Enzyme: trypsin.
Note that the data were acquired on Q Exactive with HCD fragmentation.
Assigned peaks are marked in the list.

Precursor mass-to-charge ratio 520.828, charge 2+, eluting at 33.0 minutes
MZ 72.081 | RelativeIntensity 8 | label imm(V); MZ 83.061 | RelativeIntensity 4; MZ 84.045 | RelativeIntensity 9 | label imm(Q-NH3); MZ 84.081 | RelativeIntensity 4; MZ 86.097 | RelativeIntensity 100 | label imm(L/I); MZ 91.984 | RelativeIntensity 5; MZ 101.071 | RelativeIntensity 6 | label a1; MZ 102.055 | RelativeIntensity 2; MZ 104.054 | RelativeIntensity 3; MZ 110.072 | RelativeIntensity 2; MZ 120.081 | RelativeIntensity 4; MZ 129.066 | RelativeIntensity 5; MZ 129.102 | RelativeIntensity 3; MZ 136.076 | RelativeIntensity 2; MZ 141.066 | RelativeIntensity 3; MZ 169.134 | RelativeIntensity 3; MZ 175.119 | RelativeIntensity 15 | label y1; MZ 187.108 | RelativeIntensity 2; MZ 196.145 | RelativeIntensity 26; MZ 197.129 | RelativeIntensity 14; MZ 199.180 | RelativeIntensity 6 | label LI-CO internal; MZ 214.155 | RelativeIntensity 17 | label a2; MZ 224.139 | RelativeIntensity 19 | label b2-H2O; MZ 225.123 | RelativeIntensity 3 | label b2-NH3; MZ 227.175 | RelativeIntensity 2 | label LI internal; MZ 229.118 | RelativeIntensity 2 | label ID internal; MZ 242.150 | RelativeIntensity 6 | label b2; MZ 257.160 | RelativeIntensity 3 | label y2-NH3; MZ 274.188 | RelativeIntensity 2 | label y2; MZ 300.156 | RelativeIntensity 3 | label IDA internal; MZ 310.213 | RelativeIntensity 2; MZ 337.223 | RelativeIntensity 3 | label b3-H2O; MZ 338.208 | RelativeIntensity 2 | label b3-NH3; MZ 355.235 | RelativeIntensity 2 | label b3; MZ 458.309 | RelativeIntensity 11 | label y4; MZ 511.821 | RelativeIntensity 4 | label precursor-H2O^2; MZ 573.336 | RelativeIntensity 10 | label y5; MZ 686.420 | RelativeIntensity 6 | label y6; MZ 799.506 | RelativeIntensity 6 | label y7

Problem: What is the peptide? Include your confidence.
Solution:
1. QLIIDAIVR	99%

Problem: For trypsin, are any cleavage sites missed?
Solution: Missed sites: 0.

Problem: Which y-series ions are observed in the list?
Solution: y1, y2, y4, y5, y6 and y7.

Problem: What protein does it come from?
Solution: Ribosome assembly RNA-binding protein YhbY (yhbY, A0A191W1R6), residues 60 to 68.